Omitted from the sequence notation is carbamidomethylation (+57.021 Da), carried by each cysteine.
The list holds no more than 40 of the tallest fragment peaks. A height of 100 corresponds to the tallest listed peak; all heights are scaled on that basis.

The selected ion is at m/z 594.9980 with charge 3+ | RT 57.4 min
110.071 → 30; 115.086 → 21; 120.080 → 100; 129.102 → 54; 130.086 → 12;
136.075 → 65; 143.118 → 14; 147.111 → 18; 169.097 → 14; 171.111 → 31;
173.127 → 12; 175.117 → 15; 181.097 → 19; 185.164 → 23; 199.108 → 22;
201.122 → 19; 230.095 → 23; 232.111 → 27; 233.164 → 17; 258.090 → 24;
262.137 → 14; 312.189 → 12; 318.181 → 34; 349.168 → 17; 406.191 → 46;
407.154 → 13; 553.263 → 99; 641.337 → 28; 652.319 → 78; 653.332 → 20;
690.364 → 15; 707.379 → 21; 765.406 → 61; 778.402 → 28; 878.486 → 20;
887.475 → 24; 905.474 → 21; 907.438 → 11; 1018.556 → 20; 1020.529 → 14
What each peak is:
- y1 +K, 147.111
- y2 +D, 262.137
- y3 +S, 349.168
- y4 +G, 406.191
- y5 +F, 553.263
- y6 +V, 652.319
- y7 +L, 765.406
- y8 +I, 878.486
- b6, 707.379
- b8 +PT, 905.474
- b9 +I, 1018.556
- y1-H2O, 129.102
- y1-NH3, 130.086
- b6-NH3, 690.364
- b8-H2O, 887.475
- internal-PTI, 312.189
- internal-FGSD, 407.154
- immonium F, 120.080
Call: FKVQGFPTILVFGSDK [99%]
PTMs: none
Theoretical neutral mass: 1781.9716 Da
Intensity explained: 56%
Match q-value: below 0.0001
Neutral mass: 1781.972 Da

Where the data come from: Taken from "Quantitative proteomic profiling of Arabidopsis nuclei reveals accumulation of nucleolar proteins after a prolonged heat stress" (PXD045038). The material is from Arabidopsis thaliana. Conditions of this sample: strain: Col-0; material: seedling nuclei; time: 15-day-old seedlings; medium: MS medium with 1% sucrose; extract: nuclear protein extract. Protein cleavage by trypsin. Acquisition instrument: Q Exactive Plus.